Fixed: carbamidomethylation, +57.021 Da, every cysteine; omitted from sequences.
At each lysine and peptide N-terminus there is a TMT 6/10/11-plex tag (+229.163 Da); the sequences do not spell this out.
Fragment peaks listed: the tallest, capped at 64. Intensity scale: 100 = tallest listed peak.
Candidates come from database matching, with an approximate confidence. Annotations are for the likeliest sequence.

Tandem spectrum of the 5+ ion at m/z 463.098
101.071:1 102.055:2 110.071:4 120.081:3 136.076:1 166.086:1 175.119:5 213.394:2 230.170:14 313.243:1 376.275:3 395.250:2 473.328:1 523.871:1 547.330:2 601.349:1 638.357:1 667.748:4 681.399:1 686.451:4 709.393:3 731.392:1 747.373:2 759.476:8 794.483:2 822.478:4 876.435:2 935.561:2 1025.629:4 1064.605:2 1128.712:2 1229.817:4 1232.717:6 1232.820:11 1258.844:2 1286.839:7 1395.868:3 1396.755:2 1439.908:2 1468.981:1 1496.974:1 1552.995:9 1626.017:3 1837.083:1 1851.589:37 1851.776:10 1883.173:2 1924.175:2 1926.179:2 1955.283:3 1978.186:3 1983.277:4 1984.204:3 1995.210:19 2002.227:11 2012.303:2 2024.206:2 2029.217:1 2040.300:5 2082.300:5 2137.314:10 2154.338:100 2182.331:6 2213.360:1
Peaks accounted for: 102.055 immonium E, 175.119 y1, 230.170 tag ion, 686.451 y4, 759.476 b3, 1025.629 y7, 1258.844 a6, 1286.839 b6, 1439.908 y9, 1468.981 a8, 1496.974 b8, 1552.995 y10, 1626.017 b9, 1955.283 a10, 1983.277 b10, 2012.303 a11, 2040.300 b11
Rank 1: GKDIGKPIEKGPR [0.99]
Modifications: only the fixed ones
Chemical formula: C93[13C]16H187N23[15N]4O26
Bond coverage: 8 of 12
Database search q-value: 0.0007
Protein: Endothelial differentiation-related factor 1 (EDF1, O60869)
Position in protein: 134-146
Species: Homo sapiens

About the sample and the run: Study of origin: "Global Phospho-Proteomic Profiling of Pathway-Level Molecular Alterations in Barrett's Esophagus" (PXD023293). organism=Homo sapiens. Recorded for this sample: material: esophageal biopsy; multiplexed: Barrett's esophagus, paired adjacent normal and non-Barrett's control biopsies. Digestion of the proteins employed trypsin. The mass spectrometer was Q Exactive HF-X. Charge deconvolution was applied to those fragments whose charge was readable.